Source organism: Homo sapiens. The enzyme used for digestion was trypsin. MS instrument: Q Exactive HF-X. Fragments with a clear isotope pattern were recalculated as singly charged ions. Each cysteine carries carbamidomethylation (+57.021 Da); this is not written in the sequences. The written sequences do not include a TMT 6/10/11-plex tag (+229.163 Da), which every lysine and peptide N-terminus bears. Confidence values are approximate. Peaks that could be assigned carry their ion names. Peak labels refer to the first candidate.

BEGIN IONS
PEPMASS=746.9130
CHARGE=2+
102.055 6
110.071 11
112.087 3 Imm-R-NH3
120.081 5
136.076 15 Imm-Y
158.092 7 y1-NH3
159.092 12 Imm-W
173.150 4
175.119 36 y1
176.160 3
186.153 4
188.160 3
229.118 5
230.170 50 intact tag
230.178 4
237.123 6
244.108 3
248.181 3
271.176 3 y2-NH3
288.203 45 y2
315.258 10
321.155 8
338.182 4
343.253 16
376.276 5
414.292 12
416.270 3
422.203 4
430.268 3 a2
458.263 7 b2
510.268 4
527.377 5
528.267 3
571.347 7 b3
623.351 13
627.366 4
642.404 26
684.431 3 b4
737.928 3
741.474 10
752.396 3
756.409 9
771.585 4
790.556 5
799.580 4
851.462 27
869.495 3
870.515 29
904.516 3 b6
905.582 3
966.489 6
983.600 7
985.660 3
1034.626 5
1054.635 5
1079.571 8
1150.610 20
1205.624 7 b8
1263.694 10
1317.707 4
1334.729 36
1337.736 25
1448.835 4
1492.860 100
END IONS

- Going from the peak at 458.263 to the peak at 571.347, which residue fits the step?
  Gap 113.084: leucine or isoleucine (L/I), residue mass 113.084.

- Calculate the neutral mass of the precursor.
  1491.811 Da, the result of (m/z minus 1.00728) times 2.

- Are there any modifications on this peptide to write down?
  No, nothing to report.

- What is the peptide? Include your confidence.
  - PMILGYWDIR: 99%